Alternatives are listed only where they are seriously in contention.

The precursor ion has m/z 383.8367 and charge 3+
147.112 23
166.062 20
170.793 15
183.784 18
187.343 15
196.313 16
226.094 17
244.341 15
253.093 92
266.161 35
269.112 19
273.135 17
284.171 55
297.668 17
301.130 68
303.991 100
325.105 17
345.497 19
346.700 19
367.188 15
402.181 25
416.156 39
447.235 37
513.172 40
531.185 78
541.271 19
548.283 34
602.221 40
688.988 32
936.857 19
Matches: {"DHYDATYHK": "99%"}
Mods: none | Formula: C51H68N14O17 | Backbone bonds with an ion: 8 of 8 | Species: Bos taurus | Order not shown by the fragments: none
Fragment assignments: [(147.11, "y1"), (253.09, "b2"), (266.16, "y2-H2O"), (273.14, "int(HY-CO)"), (284.17, "y2"), (301.13, "int(HY)"), (345.50, "y8+++"), (416.16, "b3"), (447.24, "y3"), (513.17, "b4-H2O"), (531.19, "b4"), (548.28, "y4"), (602.22, "b5")]

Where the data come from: The sample was sourced from Bos taurus. Conditions of this sample: material: hypothalamic arcuate nucleus. Enzymatic digestion was performed using trypsin. Fragmentation was carried out by HCD, with Q Exactive HF as the instrument.